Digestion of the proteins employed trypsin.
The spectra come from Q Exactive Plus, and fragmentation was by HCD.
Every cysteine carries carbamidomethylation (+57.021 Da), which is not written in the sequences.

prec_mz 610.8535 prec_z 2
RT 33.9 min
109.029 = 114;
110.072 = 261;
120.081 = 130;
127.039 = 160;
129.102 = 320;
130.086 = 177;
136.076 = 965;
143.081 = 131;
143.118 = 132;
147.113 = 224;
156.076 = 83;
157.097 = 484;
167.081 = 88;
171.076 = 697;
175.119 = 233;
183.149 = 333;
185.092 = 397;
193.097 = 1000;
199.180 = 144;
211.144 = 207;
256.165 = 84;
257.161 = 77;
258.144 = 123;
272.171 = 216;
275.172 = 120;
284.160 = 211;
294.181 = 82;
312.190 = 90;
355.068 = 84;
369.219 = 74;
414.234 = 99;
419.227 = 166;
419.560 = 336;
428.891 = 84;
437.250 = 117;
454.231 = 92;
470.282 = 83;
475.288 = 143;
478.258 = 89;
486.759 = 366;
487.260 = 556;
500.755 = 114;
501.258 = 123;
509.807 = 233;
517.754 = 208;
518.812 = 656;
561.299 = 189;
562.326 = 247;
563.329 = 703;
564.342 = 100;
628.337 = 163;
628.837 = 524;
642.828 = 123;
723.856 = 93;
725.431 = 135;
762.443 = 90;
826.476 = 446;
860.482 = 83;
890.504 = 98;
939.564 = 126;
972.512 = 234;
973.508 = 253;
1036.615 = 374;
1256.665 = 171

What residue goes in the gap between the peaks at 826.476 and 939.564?
The gap amounts to 113.088; the matching residue is leucine or isoleucine (L/I) at residue mass 113.084.

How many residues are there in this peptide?
Residue count: 11.

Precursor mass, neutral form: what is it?
From (m/z − 1.00728) × 2 we get 1219.692 Da.

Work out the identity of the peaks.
{"147.113": "y1", "275.172": "y2", "475.288": "y4", "725.431": "y6", "826.476": "y7", "939.564": "y8", "470.282": "y8++", "1036.615": "y9", "518.812": "y9++", "562.326": "y10++", "185.092": "b2", "129.102": "y1-H2O", "130.086": "y1-NH3", "257.161": "y2-H2O", "258.144": "y2-NH3", "509.807": "y9-H2O++", "167.081": "b2-H2O", "157.097": "a2", "294.181": "int. PLT-H2O", "312.190": "int. PLT", "110.072": "H immonium"}

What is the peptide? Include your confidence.
PSPLTLHTVQK
Probability: 0.99

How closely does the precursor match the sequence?
Calculated m/z: 610.8535; error: 0.0 ppm.

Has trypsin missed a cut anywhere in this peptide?
Missed sites: 0.

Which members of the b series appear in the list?
b2.